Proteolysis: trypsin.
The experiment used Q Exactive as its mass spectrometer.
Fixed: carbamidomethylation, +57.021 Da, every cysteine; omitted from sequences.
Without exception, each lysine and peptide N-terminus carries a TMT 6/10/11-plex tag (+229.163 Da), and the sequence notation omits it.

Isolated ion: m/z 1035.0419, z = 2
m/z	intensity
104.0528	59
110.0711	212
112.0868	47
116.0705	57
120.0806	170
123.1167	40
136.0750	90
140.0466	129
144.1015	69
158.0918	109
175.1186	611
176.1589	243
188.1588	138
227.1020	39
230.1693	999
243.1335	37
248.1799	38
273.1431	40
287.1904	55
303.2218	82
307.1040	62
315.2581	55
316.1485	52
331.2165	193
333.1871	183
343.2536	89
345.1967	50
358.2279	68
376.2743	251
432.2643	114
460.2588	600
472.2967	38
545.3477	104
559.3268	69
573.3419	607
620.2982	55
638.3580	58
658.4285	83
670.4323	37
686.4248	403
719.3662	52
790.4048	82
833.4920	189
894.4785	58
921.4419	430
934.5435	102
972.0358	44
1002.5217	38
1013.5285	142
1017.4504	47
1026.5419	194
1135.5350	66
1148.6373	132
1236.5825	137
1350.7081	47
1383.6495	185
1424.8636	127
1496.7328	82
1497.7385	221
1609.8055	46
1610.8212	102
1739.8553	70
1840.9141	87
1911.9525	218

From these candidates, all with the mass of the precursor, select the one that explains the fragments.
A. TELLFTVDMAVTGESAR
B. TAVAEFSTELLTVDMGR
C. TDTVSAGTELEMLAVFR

TELLFTVDMAVTGESAR, listed as A. Matched b and y fragment ions: 19 for A, 3 for B and 2 for C.

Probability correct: 0.99
Fragment assignments: imm(M) at 104.05; imm(R-NH3) at 112.09; imm(F) at 120.08; y1-NH3 at 158.09; y1 at 175.12; tag ion at 230.17; int EL at 243.13; a1 at 303.22; int TVD at 316.15; b1 at 331.22; y3 at 333.19; a2 at 432.26; b2 at 460.26; a3 at 545.35; b3 at 573.34; y6 at 620.30; a4 at 658.43; b4 at 686.42; y7 at 719.37; y8 at 790.40; b5 at 833.49; y9 at 921.44; b6 at 934.54; y11 at 1135.54; b8 at 1148.64; y12 at 1236.58; b10 at 1350.71; y13 at 1383.65; y14 at 1496.73; y15 at 1609.81